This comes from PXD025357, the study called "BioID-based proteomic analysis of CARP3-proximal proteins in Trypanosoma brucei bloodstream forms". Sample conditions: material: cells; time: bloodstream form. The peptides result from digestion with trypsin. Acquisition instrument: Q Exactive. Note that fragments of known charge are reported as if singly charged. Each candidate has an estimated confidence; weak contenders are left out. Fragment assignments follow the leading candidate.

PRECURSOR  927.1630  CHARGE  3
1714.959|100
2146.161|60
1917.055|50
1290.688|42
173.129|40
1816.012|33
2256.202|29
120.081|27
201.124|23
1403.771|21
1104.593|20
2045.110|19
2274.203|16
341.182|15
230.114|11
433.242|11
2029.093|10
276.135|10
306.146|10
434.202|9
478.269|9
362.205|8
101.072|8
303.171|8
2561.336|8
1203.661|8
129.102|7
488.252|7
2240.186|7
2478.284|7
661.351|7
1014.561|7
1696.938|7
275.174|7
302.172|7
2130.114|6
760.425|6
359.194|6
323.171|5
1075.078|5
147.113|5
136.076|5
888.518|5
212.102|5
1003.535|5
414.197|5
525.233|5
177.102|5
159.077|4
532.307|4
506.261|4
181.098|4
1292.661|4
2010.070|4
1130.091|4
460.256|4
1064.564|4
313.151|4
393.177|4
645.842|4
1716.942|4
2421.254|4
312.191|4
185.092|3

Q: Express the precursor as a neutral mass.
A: The calculation (m/z − 1.00728) × 3 returns 2778.467 Da.

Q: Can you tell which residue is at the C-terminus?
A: It is lysine (K).

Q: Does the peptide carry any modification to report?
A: No modifications to list.

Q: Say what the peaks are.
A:
y1	147.113
y2	275.174
y3	362.205
y4	433.242
y5	532.307
y6	661.351
y7	760.425
y8	888.518
y9	1003.535
y10	1104.593
y11	1203.661
y12	1290.688
y12 2+	645.842
y13	1403.771
y16	1714.959
y17	1816.012
y18	1917.055
y19	2045.110
y20	2146.161
y21	2274.203
y22	2421.254
y23	2478.284
b2	201.124
b3	302.172
b4	359.194
b5	506.261
y1-H2O	129.102
y16-H2O	1696.938
y19-NH3 2+	1014.561
y20-H2O 2+	1064.564
y21-H2O	2256.202
y24-H2O	2561.336
b4-H2O	341.182
b5-H2O	488.252
a2	173.129
a5	478.269
internal TG	159.077
internal QT-H2O	212.102
internal QT	230.114
internal FQ	276.135
internal TGF	306.146
internal PTL	312.191
internal TGFQ	434.202
Q immonium	101.072
F immonium	120.081

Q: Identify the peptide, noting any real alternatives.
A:
  SITGFQTQTTPTLISVTDKVEVASQK | 0.99

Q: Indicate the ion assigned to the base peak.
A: At m/z 1714.959: y16, corresponding to the last 16 residues (PTLISVTDKVEVASQK), charge 1+.

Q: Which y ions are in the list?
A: y1, y2, y3, y4, y5, y6, y7, y8, y9, y10, y11, y12, y13, y16, y17, y18, y19, y20, y21, y22 and y23.